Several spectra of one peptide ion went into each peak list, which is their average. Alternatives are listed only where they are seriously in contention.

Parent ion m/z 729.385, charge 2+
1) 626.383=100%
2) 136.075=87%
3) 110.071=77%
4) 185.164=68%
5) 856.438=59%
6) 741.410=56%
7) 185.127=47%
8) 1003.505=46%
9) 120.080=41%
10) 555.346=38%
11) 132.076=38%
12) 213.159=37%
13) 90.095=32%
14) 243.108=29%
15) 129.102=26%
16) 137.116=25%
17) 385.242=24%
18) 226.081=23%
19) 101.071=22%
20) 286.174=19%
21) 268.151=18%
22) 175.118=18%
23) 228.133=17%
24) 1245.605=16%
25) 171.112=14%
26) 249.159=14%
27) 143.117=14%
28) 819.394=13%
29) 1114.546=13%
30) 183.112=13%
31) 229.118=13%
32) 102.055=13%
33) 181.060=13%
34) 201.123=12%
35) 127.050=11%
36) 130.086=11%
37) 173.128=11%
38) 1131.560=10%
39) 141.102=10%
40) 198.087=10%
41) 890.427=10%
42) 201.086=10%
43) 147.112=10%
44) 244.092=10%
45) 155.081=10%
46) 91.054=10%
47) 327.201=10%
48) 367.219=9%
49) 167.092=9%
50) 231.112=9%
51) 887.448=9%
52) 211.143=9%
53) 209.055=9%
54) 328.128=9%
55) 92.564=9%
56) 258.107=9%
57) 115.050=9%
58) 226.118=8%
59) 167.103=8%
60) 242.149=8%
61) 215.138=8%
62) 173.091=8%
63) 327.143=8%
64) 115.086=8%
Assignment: VLNQFDDAGIVTR(+10) [99%]
Formula: C57[13C]6H102N14[15N]4O21; Bond coverage: 10 of 12; Protein's organism: Escherichia coli
Assignments:
immonium Q 101.071
immonium F 120.080
int(GI-CO) 143.117
int(GI) 171.112
int(VT-CO) 173.128
int(VT-H2O) 183.112
y1 185.127
a2 185.164
int(VT) 201.123
b2 213.159
int(LN) 228.133
int(AGI) 242.149
int(NQ) 243.108
int(DAG) 244.092
y2 286.174
b3 327.201
y3 385.242
y5 555.346
y6 626.383
y7 741.410
y8 856.438
y9 1003.505
y10-NH3 1114.546
y10 1131.560
y11 1245.605

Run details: Sampled organism(s): Escherichia coli. Fragmentation used: HCD.